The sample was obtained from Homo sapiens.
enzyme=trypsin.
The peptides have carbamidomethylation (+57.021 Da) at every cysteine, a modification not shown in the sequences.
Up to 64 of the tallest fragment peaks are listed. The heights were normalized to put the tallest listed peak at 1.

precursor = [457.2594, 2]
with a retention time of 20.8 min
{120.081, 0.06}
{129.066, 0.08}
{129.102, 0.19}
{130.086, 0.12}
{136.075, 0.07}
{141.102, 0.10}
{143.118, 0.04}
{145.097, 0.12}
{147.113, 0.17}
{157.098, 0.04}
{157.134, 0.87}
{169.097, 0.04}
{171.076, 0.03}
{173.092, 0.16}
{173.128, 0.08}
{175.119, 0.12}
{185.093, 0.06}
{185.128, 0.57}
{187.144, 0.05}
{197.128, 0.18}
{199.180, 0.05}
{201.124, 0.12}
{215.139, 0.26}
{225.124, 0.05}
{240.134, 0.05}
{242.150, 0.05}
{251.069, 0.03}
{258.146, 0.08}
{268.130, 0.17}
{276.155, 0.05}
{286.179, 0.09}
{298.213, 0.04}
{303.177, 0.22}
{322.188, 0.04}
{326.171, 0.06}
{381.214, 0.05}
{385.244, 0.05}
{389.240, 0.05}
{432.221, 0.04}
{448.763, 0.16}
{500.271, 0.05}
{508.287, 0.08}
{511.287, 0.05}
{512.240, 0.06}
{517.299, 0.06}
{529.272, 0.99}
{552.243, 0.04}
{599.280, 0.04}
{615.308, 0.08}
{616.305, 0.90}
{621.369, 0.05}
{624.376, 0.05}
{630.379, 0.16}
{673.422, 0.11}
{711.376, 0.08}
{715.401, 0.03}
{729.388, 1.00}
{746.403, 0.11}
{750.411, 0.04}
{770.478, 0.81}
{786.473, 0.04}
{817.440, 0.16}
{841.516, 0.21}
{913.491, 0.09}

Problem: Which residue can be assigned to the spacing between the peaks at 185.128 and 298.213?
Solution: The two peaks differ by 113.085; this matches leucine or isoleucine (L/I), residue mass 113.084.

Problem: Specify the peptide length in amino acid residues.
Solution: Residues: 8.

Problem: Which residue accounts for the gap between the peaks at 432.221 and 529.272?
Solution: They sit 97.051 apart, and that matches proline (P) (residue mass 97.053).

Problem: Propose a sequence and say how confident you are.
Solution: ALLSPEQR
Probability: 99%

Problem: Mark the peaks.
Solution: y1 = 175.119, y2 = 303.177, y3 = 432.221, y4 = 529.272, y5 = 616.305, y6 = 729.388, b2 = 185.128, b3 = 298.213, b4 = 385.244, y5-NH3 = 599.280, y6-H2O = 711.376, a2 = 157.134, int(SP-CO) = 157.098, int(LS-CO) = 173.128, int(SP) = 185.093, int(LS) = 201.124

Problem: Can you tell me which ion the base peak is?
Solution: At m/z 729.388: y6, corresponding to the last 6 residues (LSPEQR), charge 1+.

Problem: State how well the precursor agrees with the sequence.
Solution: Computed m/z 457.2587, giving +1.5 ppm error.

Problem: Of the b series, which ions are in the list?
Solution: b2, b3 and b4.

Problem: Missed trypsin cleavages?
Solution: It has none.